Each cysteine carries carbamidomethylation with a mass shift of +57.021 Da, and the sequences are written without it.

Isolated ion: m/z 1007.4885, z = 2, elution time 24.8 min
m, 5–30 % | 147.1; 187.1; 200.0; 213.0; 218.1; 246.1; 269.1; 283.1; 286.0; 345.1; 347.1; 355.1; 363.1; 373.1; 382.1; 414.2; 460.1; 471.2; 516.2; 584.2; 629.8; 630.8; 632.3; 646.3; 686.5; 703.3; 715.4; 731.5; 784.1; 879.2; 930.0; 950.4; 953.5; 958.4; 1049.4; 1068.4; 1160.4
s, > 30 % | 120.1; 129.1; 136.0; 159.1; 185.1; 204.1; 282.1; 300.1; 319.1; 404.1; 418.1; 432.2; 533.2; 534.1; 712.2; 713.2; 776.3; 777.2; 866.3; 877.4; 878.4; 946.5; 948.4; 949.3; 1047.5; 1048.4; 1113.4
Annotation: 147.1 [y1], 204.1 [y2], 319.1 [y3], 432.2 [y4], 533.2 [y5], 632.3 [y6], 703.3 [y7], 866.3 [y8], 953.5 [y9], 1113.4 [y10], 213.0 [b2], 300.1 [b3], 187.1 [y2-NH3], 414.2 [y4-H2O], 516.2 [y5-NH3], 282.1 [b3-H2O], 185.1 [a2], 136.0 [Y immonium], 534.1 [y5 iso1]
Peptide: IVSVGCGEVCSYAVTIDGK [high]
PTMs: only the fixed ones
Chemical formula: C85H140N22O30S2
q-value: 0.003
Taxon: Drosophila melanogaster
Precursor neutral mass: 2012.962 Da

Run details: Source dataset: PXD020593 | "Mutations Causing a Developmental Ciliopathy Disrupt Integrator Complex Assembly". The study's record names Drosophila melanogaster and Homo sapiens. Sample conditions: strain: S2. The digesting enzyme was trypsin. The data come from Orbitrap Fusion. Fragment m/z values are accurate only to about 0.5.